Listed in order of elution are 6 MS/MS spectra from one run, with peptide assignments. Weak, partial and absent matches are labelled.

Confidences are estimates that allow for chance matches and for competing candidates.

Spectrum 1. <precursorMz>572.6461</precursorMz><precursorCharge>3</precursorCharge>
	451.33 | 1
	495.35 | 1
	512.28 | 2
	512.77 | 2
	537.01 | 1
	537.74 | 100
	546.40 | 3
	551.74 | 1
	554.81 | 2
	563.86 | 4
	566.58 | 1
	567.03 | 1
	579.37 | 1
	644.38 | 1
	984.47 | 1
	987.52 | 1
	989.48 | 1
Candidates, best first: not identified
Observed mass: 1714.916 Da

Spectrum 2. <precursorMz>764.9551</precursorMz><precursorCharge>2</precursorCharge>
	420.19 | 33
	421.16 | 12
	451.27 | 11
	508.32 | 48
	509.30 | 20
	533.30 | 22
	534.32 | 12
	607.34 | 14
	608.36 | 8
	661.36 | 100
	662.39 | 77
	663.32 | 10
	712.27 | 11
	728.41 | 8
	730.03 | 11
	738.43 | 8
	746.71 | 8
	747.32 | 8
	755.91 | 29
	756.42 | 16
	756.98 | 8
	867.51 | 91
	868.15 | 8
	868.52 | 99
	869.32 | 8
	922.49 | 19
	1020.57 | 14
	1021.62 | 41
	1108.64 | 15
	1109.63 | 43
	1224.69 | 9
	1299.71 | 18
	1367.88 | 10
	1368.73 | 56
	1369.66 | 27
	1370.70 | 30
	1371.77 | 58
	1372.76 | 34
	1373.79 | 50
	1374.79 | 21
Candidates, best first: unknown
Observed mass: 1527.896 Da

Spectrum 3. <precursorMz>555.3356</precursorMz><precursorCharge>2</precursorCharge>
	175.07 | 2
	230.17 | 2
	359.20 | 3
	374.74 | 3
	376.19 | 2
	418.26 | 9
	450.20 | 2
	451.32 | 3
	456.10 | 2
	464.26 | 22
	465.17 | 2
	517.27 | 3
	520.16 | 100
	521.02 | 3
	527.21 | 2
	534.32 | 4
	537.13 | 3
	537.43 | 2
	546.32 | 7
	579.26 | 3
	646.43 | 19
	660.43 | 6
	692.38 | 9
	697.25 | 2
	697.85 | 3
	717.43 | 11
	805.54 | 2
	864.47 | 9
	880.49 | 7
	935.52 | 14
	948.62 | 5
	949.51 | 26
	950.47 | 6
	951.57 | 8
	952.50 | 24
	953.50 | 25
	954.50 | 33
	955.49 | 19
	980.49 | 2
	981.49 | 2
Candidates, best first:
- (+304.21)-LVEAFAR (90%)
Chemical formula: C45[13C]7H85N11[15N]2O13 | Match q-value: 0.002 | Protein: DNA-binding response regulator, LuxR family (KY5_4910, A0A291QEE1) | Position in protein: 138-144 | Observed mass: 1108.657 Da
Assignments: y1+ 175.07, y3-NH3+ 376.19, b1+ 418.26, y4+ 464.26, y4+ iso1 465.17, b2+ 517.27, p-H2O++ 546.32, b3+ 646.43, y6+ 692.38, b4+ 717.43, b5+ 864.47, b6+ 935.52

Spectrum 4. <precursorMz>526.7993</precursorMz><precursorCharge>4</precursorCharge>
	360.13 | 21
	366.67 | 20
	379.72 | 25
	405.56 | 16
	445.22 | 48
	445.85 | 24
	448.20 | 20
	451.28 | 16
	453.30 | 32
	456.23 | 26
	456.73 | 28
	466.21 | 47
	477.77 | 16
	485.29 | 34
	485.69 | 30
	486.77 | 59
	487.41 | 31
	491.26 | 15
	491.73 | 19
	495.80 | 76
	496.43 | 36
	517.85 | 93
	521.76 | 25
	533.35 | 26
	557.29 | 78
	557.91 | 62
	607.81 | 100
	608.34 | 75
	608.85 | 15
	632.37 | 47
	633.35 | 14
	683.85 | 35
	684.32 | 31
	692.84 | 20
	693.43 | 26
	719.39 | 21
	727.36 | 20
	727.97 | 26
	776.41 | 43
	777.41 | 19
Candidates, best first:
- (+304.21)-IDVSGLTAFYGSHK(+304.21) with an M+1 precursor (90%)
Chemical formula: C84[13C]14H153N19[15N]4O27 | Observed mass: 2103.168 Da (M+1 peak)
Assignments: y5++ 448.20, y1+ 451.28, b7++ 495.80, b2+ 533.35, y7++ 557.29, y8++ 607.81, b3+ 632.37, b3+ iso1 633.35, y10++ 692.84, b4+ 719.39, b5+ 776.41, b5+ iso1 777.41

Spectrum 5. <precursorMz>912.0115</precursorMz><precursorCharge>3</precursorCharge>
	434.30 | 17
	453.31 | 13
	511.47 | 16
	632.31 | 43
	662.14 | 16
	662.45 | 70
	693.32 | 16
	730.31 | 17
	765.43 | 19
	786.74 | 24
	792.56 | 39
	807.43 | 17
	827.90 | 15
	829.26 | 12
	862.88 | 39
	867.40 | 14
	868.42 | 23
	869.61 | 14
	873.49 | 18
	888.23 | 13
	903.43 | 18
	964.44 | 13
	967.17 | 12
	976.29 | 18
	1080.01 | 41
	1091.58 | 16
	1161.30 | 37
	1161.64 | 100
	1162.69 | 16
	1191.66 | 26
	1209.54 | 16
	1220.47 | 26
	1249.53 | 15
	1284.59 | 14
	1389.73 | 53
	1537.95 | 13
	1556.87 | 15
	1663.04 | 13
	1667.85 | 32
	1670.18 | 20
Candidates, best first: unidentified
Observed mass: 2733.013 Da

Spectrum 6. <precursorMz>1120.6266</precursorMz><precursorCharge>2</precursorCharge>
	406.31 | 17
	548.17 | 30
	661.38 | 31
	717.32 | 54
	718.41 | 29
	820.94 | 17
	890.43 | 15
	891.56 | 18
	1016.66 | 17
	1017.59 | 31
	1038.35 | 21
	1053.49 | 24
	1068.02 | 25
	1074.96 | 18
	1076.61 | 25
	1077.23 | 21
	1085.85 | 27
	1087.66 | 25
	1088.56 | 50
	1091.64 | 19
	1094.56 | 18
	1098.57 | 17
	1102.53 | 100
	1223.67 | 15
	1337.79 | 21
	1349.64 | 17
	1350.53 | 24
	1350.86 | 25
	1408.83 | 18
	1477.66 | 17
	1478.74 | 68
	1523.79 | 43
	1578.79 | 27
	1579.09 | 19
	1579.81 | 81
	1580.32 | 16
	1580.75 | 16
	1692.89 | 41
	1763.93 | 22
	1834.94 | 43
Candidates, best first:
- (+304.21)-TAAITGAYVALADAITWAR with an M+1 precursor (90%)
Chemical formula: C96[13C]7H164N24[15N]2O29 | Observed mass: 2239.239 Da (M+1 peak)
Assignments: b1+ 406.31, b3+ 548.17, b4+ 661.38, y6+ 717.32, y6+ iso1 718.41, b7+ 890.43, y9+ 1016.66, b8+ 1053.49, y10+ 1087.66, b10+ 1223.67, y12+ 1349.64, y14+ 1477.66, y15+ 1578.79

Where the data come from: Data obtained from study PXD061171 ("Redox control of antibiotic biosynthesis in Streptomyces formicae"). Taxonomy: Streptomyces formicae. Experimental condition: material: whole-cell biomass; medium: SFM agar; time: 5 days growth. Digestion of the proteins employed trypsin. Peptides were fragmented with CID and the spectra were recorded on Orbitrap Eclipse. MS2 resolution: low (0.5 m/z tolerance).